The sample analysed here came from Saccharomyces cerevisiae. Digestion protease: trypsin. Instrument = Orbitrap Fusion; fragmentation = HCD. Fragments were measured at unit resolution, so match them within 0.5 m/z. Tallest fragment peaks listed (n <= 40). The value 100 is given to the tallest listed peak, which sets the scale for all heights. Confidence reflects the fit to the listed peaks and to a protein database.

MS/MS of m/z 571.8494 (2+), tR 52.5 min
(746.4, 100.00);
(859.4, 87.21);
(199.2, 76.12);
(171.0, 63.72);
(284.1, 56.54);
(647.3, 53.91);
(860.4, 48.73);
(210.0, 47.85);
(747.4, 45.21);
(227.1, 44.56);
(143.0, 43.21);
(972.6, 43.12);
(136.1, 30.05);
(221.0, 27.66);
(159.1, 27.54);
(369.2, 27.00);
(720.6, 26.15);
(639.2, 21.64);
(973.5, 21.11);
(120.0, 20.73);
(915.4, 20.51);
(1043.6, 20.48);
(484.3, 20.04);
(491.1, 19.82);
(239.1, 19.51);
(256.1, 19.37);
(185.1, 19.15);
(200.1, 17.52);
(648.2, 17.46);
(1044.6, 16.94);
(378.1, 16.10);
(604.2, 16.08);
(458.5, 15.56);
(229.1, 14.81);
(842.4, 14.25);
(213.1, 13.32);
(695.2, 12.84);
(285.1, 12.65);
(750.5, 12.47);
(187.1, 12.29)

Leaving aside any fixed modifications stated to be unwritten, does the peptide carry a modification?
Yes, the peptide is modified: a heavy SILAC label on K10.

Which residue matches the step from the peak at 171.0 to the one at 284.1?
That is a gap of 113.1, so it matches leucine or isoleucine (L/I) (residue mass 113.1).

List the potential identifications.
VAIIVYDITK(+8.01) 99%

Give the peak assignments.
- imm. Y, 136.1
- a(2), 143.0
- b(2), 171.0
- y(2)-NH3, 239.1
- y(2), 256.1
- b(3), 284.1
- y(3), 369.2
- y(4), 484.3
- y(5), 647.3
- y(5) M+1, 648.2
- y(6), 746.4
- y(6) M+1, 747.4
- y(7)-NH3, 842.4
- y(7), 859.4
- y(7) M+1, 860.4
- y(8), 972.6
- y(8) M+1, 973.5
- y(9), 1043.6
- y(9) M+1, 1044.6

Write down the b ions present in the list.
b2 and b3.